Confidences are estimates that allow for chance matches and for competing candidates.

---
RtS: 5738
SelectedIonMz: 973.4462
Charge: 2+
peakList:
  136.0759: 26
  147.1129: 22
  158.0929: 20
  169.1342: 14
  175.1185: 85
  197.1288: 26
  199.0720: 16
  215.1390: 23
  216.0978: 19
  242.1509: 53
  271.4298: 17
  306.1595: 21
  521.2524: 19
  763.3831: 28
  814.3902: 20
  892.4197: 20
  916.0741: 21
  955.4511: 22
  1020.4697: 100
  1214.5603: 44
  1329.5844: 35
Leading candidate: GALM[Oxidation]LDDGHGAEELSQMR, 0.99
Modified residues: oxidation on M4
Chemical formula: C78H128N24O30S2
Theoretical neutral mass: 1944.8670 Da
Precursor mass error: +5.6 ppm
Bonds covered: 9 of 17
Neutral mass: 1944.878 Da
Order not fixed by the main ion series: G1-L3, M4-D6, G8-H9, G10-A11, E13-L14, S15-Q16
Assigned peaks: {"y1": 175.1185, "y2": 306.1595, "y4": 521.2524, "y6": 763.3831, "y7": 892.4197, "y9": 1020.4697, "y11": 1214.5603, "y12": 1329.5844, "b3": 242.1509, "y1-17": 158.0929, "internal SQ": 216.0978}

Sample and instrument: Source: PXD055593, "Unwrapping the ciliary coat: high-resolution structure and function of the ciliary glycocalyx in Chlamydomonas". Derived from Chlamydomonas reinhardtii. Experimental condition: strain: M32; genotype: wild type; material: isolated cilia. Peptides were generated by digestion with trypsin. Mass spectrometer Q Exactive HF, fragmentation HCD.